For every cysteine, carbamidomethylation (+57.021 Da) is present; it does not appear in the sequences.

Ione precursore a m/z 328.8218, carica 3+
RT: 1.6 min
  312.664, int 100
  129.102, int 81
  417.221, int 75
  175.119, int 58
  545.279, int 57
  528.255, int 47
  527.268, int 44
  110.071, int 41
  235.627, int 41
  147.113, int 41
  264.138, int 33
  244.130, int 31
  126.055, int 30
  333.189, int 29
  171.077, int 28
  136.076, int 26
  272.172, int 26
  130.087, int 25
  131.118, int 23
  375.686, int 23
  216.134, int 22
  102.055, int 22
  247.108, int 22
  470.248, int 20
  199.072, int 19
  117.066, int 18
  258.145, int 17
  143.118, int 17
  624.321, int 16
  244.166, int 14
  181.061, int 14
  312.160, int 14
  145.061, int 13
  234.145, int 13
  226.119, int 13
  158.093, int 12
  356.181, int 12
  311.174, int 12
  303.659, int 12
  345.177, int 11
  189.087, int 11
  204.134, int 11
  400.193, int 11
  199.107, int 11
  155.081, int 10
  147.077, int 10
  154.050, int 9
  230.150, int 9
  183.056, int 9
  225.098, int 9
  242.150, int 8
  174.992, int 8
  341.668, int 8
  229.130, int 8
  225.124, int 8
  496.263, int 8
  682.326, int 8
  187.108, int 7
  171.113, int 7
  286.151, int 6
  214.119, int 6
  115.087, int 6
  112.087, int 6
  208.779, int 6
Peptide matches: {"ESGSPGHSAR": 0.99}
Modifications: none | Precursor error: +1.5 ppm | Backbone bonds with an ion: 6 of 9 | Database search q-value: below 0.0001 | Protein match: Polyprenol dehydrogenase (DHRSX, Q8N5I4) | Species: Homo sapiens | Residues the ladder does not order: E1-G3, S8-A9
Peaks accounted for:
  312.664, int 100 <y(6)++>
  129.102, int 81 <?>
  417.221, int 75 <?>
  175.119, int 58 <y(1)>
  545.279, int 57 <?>
  528.255, int 47 <?>
  527.268, int 44 <y(5)>
  110.071, int 41 <imm(H)>
  235.627, int 41 <y(4)++>
  147.113, int 41 <?>
  264.138, int 33 <y(5)++>
  244.130, int 31 <?>
  126.055, int 30 <?>
  333.189, int 29 <y(3)>
  171.077, int 28 <?>
  136.076, int 26 <?>
  272.172, int 26 <?>
  130.087, int 25 <?>
  131.118, int 23 <?>
  375.686, int 23 <y(8)-H2O++>
  216.134, int 22 <?>
  102.055, int 22 <a(1)>
  247.108, int 22 <?>
  470.248, int 20 <y(4)>
  199.072, int 19 <b(2)-H2O>
  117.066, int 18 <?>
  258.145, int 17 <?>
  143.118, int 17 <?>
  624.321, int 16 <y(6)>
  244.166, int 14 <?>
  181.061, int 14 <?>
  312.160, int 14 <?>
  145.061, int 13 <?>
  234.145, int 13 <?>
  226.119, int 13 <?>
  158.093, int 12 <y(1)-NH3>
  356.181, int 12 <y(7)++>
  311.174, int 12 <?>
  303.659, int 12 <y(6)-H2O++>
  345.177, int 11 <?>
  189.087, int 11 <a(2)>
  204.134, int 11 <?>
  400.193, int 11 <?>
  199.107, int 11 <?>
  155.081, int 10 <?>
  147.077, int 10 <?>
  154.050, int 9 <?>
  230.150, int 9 <?>
  183.056, int 9 <?>
  225.098, int 9 <?>
  242.150, int 8 <?>
  174.992, int 8 <?>
  341.668, int 8 <?>
  229.130, int 8 <y(2)-NH3>
  225.124, int 8 <?>
  496.263, int 8 <?>
  682.326, int 8 <?>
  187.108, int 7 <?>
  171.113, int 7 <?>
  286.151, int 6 <?>
  214.119, int 6 <?>
  115.087, int 6 <?>
  112.087, int 6 <imm(R-NH3)>
  208.779, int 6 <?>

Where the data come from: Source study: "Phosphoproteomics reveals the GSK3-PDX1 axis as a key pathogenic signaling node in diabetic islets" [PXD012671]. Species listed for the study: Homo sapiens and Mus musculus. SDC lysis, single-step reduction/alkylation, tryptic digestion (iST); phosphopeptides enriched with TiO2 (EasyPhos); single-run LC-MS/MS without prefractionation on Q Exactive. Experimental condition: material: pancreatic islets. Protease used: trypsin. Mass spectrometer: Q Exactive. Fragmentation method: HCD.